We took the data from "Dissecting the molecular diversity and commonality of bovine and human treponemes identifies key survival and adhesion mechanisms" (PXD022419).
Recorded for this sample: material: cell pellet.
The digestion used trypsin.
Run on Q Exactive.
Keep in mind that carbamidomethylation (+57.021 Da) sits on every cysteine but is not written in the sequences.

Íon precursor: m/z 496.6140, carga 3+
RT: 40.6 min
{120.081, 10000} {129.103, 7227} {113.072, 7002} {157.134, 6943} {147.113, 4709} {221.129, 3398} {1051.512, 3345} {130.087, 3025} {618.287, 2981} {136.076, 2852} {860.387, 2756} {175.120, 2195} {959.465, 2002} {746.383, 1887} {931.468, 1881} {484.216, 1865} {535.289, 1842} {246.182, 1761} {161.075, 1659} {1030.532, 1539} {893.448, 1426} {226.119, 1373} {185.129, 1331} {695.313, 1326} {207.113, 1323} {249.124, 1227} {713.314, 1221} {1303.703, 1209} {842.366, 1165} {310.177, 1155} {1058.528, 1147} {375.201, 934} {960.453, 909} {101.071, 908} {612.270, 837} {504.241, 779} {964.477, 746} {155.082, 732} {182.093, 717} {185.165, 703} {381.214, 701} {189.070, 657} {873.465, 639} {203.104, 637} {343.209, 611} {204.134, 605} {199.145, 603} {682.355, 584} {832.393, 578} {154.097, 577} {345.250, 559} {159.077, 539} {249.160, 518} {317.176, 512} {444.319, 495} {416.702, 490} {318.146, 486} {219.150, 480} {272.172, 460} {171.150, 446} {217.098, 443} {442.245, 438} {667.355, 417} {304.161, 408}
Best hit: ALPRDDQTFVVVK - 0.90
PTMs: none; Elemental formula: C67H110N18O20; Calculated monoisotopic mass: 1486.8144 Da; Precursor mass error: +3.9 ppm; Matched intensity: 38%; Bonds covered: 5 of 12; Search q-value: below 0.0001; Observed mass: 1486.820 Da; Residues the ladder does not order: A1-L2, P3-F9
Assigned peaks: y1 at 147.113, y2 at 246.182, y3 at 345.250, y4 at 444.319, y11 at 1303.703, b2 at 185.129, y1-H2O at 129.103, y1-NH3 at 130.087, a2 at 157.134, internal-PRDD at 484.216, Imm-Q at 101.071, Imm-F at 120.081
Likely co-fragmented peptide: GMTFSAFKNEAER, charge 3, m/z 496.57; its peaks: y1 at 175.120, b2 at 189.070, y2 at 304.161, y3 at 375.201, y4 at 504.241, y5 at 618.287, y6 at 746.383, y7 at 893.448, y9 at 1051.512